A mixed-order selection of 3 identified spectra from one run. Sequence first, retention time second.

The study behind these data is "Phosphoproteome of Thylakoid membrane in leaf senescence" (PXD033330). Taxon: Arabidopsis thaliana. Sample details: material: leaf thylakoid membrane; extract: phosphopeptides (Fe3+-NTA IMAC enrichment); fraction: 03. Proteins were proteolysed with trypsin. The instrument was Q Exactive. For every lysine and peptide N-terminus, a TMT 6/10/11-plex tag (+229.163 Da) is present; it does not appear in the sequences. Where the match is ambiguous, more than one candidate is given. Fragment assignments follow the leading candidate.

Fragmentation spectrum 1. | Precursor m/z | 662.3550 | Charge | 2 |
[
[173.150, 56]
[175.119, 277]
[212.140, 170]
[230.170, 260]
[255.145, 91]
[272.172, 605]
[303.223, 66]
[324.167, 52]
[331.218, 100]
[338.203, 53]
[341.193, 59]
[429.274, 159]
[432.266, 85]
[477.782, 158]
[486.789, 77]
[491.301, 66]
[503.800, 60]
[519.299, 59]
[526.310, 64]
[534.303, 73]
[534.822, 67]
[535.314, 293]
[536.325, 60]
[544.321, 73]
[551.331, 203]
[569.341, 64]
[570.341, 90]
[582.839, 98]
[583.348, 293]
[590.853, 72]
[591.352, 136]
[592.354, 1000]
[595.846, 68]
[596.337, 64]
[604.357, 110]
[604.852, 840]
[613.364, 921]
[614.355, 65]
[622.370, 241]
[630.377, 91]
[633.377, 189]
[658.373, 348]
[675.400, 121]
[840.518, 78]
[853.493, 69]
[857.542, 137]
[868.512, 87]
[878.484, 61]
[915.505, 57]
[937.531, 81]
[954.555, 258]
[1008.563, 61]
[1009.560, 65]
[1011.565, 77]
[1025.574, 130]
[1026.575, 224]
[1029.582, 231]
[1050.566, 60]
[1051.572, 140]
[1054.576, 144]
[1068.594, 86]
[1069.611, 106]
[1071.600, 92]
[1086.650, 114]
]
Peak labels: 175.12 y1 +R, 272.17 y2 +P, 331.22 b1 +T, 432.27 b2 +T, 519.30 b3 +S, 675.40 b4 +R, 338.20 b4(2+), 255.15 y2-NH3, 341.19 y3-H3PO4, 551.33 y5-H3PO4, 658.37 b4-NH3, 868.51 b6-NH3, 954.56 b7-H3PO4, 477.78 b7-H3PO4(2+), 526.31 b8-H3PO4(2+), 303.22 a1, 491.30 a3, 613.36 prec-H3PO4(2+), 230.17 intact tag
Leading candidate: TTSRPIS[Phospho]PR [near certain, 99%]
RT (min): 63.9

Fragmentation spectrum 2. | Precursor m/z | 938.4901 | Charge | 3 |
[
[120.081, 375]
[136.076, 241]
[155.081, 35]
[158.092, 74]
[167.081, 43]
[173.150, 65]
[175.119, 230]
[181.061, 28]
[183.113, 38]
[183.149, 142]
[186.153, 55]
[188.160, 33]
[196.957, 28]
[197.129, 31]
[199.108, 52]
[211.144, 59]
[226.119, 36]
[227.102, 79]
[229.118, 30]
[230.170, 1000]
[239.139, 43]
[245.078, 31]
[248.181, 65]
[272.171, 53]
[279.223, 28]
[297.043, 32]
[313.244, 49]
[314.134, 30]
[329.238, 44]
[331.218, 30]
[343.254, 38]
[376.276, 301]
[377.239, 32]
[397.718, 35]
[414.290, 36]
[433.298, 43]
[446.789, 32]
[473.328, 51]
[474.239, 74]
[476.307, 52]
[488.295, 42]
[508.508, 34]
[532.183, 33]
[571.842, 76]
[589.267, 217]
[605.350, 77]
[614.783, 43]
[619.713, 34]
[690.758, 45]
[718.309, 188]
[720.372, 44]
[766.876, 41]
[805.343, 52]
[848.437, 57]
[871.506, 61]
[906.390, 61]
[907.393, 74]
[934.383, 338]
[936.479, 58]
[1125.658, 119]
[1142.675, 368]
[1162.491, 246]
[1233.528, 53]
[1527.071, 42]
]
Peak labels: 175.12 y1 +R, 272.17 y2 +P, 1142.68 y8, 571.84 y8(2+), 474.24 b2 +ED, 589.27 b3 +D, 718.31 b4 +E, 805.34 b5 +S, 934.38 b6 +E, 1162.49 b8 +ID, 1233.53 b9 +A, 158.09 y1-NH3, 1125.66 y8-NH3, 331.22 a1, 906.39 a6, 314.13 int PES, 871.51 int PESLSK, 230.17 intact tag
Leading candidate: EDDESEIDAPLLDPESLSKPR [near certain, 99%]
RT (min): 133.6

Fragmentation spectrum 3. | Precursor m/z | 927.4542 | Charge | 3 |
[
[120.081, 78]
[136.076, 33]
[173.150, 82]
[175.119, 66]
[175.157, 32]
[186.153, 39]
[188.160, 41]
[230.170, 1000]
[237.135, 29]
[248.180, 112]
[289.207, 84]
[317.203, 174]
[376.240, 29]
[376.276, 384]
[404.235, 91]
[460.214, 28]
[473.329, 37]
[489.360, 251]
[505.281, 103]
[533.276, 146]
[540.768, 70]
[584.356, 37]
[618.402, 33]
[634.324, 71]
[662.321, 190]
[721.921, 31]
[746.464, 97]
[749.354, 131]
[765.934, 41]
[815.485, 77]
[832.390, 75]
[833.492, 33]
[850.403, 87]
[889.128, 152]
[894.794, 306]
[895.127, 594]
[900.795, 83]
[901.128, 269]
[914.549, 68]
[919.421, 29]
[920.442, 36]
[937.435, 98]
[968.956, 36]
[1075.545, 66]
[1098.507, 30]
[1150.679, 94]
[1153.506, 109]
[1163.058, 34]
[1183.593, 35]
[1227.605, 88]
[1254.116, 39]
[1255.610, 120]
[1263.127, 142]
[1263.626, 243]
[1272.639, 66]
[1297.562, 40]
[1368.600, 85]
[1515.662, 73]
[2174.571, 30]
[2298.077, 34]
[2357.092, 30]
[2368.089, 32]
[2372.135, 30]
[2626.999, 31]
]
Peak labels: 376.28 y1 +K, 489.36 y2 +L, 618.40 y3 +E, 746.46 y4 +Q, 317.20 b1 +S, 404.24 b2 +S, 533.28 b3 +E, 662.32 b4 +E, 749.35 b5 +S, 850.40 b6 +T, 937.44 b7 +S, 1153.51 b9 +SE, 1297.56 b11 +SG, 1368.60 b12 +A, 1515.66 b13 +F, 815.49 y5-H3PO4, 914.55 y6-H3PO4, 584.36 y8-H3PO4(2+), 721.92 y11-H3PO4(2+), 1075.55 y18-H3PO4(2+), 1183.59 y20-H3PO4(2+), 832.39 b6-H2O, 919.42 b7-H2O, 968.96 b17-H3PO4(2+), 289.21 a1, 376.24 a2, 505.28 a3, 634.32 a4, 894.79 prec-H3PO4(3+), 120.08 F immonium, 230.17 intact tag, 895.13 prec-H3PO4(3+) isotope
Leading candidate: SSEESTSSESGAFPRVS[Phospho]QELK [near certain, 99%]
RT (min): 110.3